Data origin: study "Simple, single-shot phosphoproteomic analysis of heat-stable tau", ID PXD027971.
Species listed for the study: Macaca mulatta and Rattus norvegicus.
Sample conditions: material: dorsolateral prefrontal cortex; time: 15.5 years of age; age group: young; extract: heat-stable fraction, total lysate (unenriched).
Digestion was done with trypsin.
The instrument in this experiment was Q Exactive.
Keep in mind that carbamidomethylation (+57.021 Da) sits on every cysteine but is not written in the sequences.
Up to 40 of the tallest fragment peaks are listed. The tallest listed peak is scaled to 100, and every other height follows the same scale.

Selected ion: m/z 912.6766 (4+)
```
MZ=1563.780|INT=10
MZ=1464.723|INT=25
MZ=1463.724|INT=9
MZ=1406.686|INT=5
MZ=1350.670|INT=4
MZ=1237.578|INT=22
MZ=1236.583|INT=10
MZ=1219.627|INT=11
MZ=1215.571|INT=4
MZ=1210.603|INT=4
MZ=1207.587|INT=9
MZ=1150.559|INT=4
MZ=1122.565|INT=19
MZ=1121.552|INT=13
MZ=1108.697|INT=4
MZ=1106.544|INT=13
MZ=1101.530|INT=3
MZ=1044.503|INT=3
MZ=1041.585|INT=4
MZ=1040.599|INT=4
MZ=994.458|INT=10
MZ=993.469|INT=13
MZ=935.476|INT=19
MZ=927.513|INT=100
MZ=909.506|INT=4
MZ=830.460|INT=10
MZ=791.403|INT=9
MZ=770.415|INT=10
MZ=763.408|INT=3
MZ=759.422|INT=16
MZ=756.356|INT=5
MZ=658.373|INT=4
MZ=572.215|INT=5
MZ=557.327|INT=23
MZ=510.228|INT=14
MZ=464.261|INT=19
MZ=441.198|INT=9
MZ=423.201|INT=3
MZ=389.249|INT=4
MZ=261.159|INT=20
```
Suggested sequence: GHDLSPLASDILTNTSGSM[+15.9949]DEGDDYLPATTPALEK [0.90]
PTMs: oxidation on M19 | Precursor error: -1.6 ppm | Explained intensity: 51% | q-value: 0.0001 | Precursor neutral mass: 3646.677 Da | Order taken from the database: G1-L4, P6-A8, S9-D10, T13-Y25, P31-K35
Annotation:
  557.327 y5
  658.373 y6
  759.422 y7
  830.460 y8
  927.513 y9
  464.261 y9^2
  1040.599 y10
  423.201 b4
  510.228 b5
  791.403 b8
  993.469 b10
  1106.544 b11
  1219.627 b12
  909.506 y9-H2O
  763.408 a8